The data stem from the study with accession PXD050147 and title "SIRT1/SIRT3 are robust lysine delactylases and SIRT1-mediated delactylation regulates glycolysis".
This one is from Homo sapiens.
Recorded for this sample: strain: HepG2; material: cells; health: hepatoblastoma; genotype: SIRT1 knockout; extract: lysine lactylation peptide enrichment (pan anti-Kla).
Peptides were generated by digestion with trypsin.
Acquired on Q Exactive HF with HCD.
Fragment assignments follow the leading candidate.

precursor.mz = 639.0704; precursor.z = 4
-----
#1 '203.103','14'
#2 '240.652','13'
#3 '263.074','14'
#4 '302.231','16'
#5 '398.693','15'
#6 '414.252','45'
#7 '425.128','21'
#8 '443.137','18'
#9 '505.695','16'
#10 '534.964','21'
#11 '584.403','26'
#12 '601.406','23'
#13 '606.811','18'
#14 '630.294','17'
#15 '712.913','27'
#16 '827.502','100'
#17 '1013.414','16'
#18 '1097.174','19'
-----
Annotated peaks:
414.25,y(6)^2
443.14,b(4)-18
601.41,y(4)
712.91,y(11)^2
827.50,y(6)
Possible identities:
1. EDDTATEETHPVSWKPEIIK[Lactyl]R	0.35
2. anything else	0.65
Observed mass: 2552.252 Da